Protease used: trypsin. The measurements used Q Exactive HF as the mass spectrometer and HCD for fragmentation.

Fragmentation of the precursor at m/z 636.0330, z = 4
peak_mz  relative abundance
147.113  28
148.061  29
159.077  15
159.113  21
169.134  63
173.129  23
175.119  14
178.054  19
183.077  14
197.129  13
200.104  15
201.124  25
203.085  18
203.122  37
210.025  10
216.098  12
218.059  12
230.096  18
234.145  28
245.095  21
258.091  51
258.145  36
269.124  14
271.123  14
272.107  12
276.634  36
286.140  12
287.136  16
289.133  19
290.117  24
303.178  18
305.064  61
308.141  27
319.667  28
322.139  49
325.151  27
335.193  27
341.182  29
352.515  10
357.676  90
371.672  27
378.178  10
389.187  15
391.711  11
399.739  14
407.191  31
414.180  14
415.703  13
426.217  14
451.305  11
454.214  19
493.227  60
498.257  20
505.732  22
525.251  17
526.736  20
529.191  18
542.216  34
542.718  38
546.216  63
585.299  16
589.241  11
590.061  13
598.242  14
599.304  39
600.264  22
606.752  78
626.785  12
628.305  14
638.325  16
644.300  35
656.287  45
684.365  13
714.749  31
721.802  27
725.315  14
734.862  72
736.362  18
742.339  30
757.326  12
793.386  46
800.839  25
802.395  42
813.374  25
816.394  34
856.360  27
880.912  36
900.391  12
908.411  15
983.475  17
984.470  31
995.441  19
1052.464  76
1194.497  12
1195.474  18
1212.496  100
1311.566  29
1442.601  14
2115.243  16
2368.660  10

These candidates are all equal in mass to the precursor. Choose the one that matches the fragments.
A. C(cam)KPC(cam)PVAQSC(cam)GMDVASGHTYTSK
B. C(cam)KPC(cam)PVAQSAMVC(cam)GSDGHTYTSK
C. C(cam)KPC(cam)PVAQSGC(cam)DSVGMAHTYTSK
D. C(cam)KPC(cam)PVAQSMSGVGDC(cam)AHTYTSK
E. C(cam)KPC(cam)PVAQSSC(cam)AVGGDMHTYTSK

Choose B, C(cam)KPC(cam)PVAQSAMVC(cam)GSDGHTYTSK. b and y ions matched in the spectrum: 18 for A, 27 for B, 16 for C, 16 for D and 16 for E.

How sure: very strong
Peaks accounted for: 147.113 y1, 234.145 y2, 335.193 y3, 498.257 y4, 599.304 y5, 736.362 y6, 793.386 y7, 908.411 y8, 995.441 y9, 1052.464 y10, 526.736 y10++, 1212.496 y11, 606.752 y11++, 1311.566 y12, 656.287 y12++, 1442.601 y13, 721.802 y13++, 757.326 y14++, 800.839 y15++, 900.391 y17++, 289.133 b2, 546.216 b4, 322.139 b5++, 742.339 b6, 371.672 b6++, 813.374 b7, 407.191 b7++, 1194.497 y11-H2O, 1195.474 y11-NH3, 598.242 y11-NH3++, 856.360 y16-NH3++, 271.123 b2-H2O, 272.107 b2-NH3, 529.191 b4-NH3, 725.315 b6-NH3, 505.732 b9-H2O++, 159.077 internal SA, 169.134 internal PV-CO, 197.129 internal PV, 200.104 internal AQ, 203.085 internal AM, 216.098 internal QS, 218.059 internal C(cam)G, 230.096 internal PC(cam)-CO, 258.091 internal PC(cam), 269.124 internal AQS-H2O, 287.136 internal AQS, 290.117 internal SAM, 389.187 internal SAMV, 454.214 internal PC(cam)PV, 525.251 internal PC(cam)PVA